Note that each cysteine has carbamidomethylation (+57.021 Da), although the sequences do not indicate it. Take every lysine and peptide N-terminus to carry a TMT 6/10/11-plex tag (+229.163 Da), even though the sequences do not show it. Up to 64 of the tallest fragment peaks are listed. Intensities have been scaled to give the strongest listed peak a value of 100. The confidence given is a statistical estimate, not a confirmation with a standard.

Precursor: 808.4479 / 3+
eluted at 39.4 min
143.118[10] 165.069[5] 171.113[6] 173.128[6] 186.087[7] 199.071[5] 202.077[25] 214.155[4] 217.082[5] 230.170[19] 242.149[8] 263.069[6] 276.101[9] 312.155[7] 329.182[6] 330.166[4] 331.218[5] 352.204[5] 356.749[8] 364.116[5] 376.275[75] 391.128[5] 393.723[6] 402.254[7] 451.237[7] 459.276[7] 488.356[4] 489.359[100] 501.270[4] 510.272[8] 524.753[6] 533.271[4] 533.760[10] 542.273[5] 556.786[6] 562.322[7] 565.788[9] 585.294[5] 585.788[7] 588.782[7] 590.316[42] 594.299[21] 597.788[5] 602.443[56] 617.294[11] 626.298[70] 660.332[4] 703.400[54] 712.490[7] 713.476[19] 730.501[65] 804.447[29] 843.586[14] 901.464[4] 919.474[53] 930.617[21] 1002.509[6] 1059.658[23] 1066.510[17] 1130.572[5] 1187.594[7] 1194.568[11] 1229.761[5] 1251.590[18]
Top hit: TAGMLTDM[Oxidation]QGIESIQIIK
Confidence: 0.99
Theoretical neutral mass: 2422.3217 Da | Precursor mass error: +0.1 ppm | Bonds covered: 17 of 17 | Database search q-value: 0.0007 | Neutral mass: 2422.322 Da
Explained peaks: 143.118 is int GI-CO | 171.113 is int GI | 186.087 is int QG | 199.071 is int TD-H2O | 214.155 is int IQ-CO | 217.082 is int TD | 230.170 is tag ion | 242.149 is int IQ | 263.069 is int DM[Oxidation] | 276.101 is int M[Oxidation]Q | 312.155 is int LTD-H2O | 329.182 is int SIQ | 330.166 is int LTD | 331.218 is b1+ | 364.116 is int TDM[Oxidation] | 376.275 is y1+ | 391.128 is int DM[Oxidation]Q | 402.254 is b2+ | 459.276 is b3+ | 489.359 is y2+ | 562.322 is a4+ | 590.316 is b4+ | 602.443 is y3+ | 703.400 is b5+ | 712.490 is y4-H2O+ | 713.476 is y4-NH3+ | 730.501 is y4+ | 804.447 is b6+ | 843.586 is y5+ | 901.464 is b7-H2O+ | 919.474 is b7+ | 930.617 is y6+ | 1002.509 is b8-CH4SO+ | 1059.658 is y7+ | 1066.510 is b8+ | 1130.572 is b9-CH4SO+ | 1187.594 is b10-CH4SO+ | 1194.568 is b9+ | 1229.761 is y9+ | 1251.590 is b10+

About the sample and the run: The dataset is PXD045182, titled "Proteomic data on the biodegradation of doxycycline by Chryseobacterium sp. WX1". organism=Chryseobacterium sp. P567. Recorded for this sample: strain: WX1; material: cells; time: 24 h; medium: doxycycline degradation medium. Enzymatic digestion was performed using trypsin. Precursors were fragmented using HCD; instrument: Orbitrap Exploris 480.